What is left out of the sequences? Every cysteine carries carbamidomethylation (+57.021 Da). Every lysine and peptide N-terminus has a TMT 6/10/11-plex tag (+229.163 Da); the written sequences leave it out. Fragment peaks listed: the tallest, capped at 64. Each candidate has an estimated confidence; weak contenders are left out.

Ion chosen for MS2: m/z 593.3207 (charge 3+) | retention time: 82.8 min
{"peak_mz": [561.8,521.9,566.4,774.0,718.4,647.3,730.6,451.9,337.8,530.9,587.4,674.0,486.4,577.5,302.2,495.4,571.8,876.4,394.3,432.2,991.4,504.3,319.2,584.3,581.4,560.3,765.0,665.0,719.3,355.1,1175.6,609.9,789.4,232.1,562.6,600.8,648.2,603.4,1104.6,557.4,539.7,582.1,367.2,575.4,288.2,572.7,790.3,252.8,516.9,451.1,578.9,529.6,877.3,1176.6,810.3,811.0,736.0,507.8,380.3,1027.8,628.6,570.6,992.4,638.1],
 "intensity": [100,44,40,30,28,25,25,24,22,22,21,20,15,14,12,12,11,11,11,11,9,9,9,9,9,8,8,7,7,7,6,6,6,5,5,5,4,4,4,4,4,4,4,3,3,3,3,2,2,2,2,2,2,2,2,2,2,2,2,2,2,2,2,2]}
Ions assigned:
m/z 232.1: y(2) +GR
m/z 319.2: y(3) +S
m/z 432.2: y(4) +L
m/z 560.3: y(5) +Q
m/z 647.3: y(6) +S
m/z 718.4: y(7) +A
m/z 789.4: y(8) +A
m/z 876.4: y(9) +S
m/z 991.4: y(10) +D
m/z 1104.6: y(11) +L
m/z 1175.6: y(12) +A
m/z 367.2: b(1) +H
m/z 504.3: b(2) +H
m/z 252.8: b(2)^2
m/z 603.4: b(3) +V
m/z 302.2: b(3)^2
m/z 337.8: b(4)^2 +A
m/z 394.3: b(5)^2 +L
m/z 451.9: b(6)^2 +D
m/z 495.4: b(7)^2 +S
m/z 530.9: b(8)^2 +A
m/z 566.4: b(9)^2 +A
m/z 609.9: b(10)^2 +S
m/z 674.0: b(11)^2 +Q
m/z 730.6: b(12)^2 +L
m/z 774.0: b(13)^2 +S
m/z 521.9: b(8)-18^2
m/z 557.4: b(9)-18^2
m/z 600.8: b(10)-18^2
m/z 665.0: b(11)-18^2
m/z 765.0: b(13)-18^2
m/z 486.4: b(7)-18^2 or b(2)-18
m/z 587.4: p-18^3
m/z 648.2: y(6) isotope
m/z 719.3: y(7) isotope
m/z 790.3: y(8) isotope
m/z 877.3: y(9) isotope
m/z 992.4: y(10) isotope
m/z 1176.6: y(12) isotope
Candidate: HHVALDSAASQLSGR
Reliability: secure
Modified residues: only the fixed ones
Chemical formula: C72[13C]4H125N24[15N]O24
Monoisotopic mass: 1776.9434 Da
Precursor error: -1.7 ppm
Matched intensity: 71%
Bond coverage: 13 of 14
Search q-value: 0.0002
Species: Rattus norvegicus
Neutral mass: 1776.940 Da

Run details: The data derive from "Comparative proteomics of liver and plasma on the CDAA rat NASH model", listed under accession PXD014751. Biological source: Rattus norvegicus. Recorded for this sample: strain: Han Wistar (RjHan:WI); time: 12 weeks on diet; diet: CDAA and CSAA animals mixed in one TMT plex. Digested with trypsin. MS instrument: Orbitrap Fusion Lumos | fragmentation: CID. Expect fragment mass errors of up to 0.5 m/z.